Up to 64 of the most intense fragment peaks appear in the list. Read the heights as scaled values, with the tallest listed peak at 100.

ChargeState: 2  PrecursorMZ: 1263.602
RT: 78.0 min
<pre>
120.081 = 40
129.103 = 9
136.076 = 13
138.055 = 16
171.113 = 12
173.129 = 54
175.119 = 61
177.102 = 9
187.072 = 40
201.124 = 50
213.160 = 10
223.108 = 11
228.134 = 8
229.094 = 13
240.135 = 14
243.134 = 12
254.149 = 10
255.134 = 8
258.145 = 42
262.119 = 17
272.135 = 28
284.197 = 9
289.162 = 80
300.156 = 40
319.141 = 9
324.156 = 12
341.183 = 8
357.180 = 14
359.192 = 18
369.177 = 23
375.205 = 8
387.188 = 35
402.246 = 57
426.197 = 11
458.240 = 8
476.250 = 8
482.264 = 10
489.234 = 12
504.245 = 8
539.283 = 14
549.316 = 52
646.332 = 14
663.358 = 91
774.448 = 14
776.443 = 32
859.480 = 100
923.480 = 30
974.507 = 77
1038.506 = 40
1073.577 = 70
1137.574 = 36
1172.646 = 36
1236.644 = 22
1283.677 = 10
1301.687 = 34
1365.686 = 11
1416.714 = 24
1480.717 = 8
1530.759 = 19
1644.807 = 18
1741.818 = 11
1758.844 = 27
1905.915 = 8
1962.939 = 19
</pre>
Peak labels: 120.081: imm(F); 171.113: internal LG; 173.129: a2; 175.119: y1; 187.072: internal GE; 201.124: b2; 228.134: internal IN; 229.094: internal NN; 240.135: b3-H2O; 243.134: internal EL; 258.145: b3; 262.119: internal FN; 272.135: y2-NH3; 289.162: y2; 300.156: internal LGE; 319.141: internal GFN; 357.180: internal GELG; 359.192: a4; 369.177: b4-H2O; 375.205: internal INF; 387.188: b4; 402.246: y3; 482.264: b5-H2O; 539.283: b6-H2O; 549.316: y4; 646.332: y5-NH3; 663.358: y5; 776.443: y6; 859.480: y7-CH4SO; 923.480: y7; 974.507: y8-CH4SO; 1038.506: y8; 1073.577: y9-CH4SO; 1137.574: y9; 1172.646: y10-CH4SO; 1236.644: y10; 1301.687: y11-CH4SO; 1365.686: y11; 1416.714: y12-CH4SO; 1480.717: y12; 1530.759: y13-CH4SO; 1644.807: y14-CH4SO; 1758.844: y15-CH4SO; 1905.915: y16-CH4SO; 1962.939: y17-CH4SO
Potential peptides:
* SLGELGFNNNDEVVDM(ox)INFINR (0.99)
Modifications: oxidation on M16 | Matched intensity: 88% | Protein: HEAT repeat domain-containing protein (TDE_2349, Q73K73) | Organism: Treponema denticola

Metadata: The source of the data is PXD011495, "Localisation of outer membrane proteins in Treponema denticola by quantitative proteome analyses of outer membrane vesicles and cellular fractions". Sample species: Treponema denticola ATCC 35405. SDS-PAGE for 6 min, in-gel trypsin digestion, Orbitrap (Q Exactive) LC-MS/MS, label-free quantification with MaxQuant. Experimental condition: strain: ATCC 35405. The sample was digested using trypsin. Data were collected with HCD fragmentation on Q Exactive.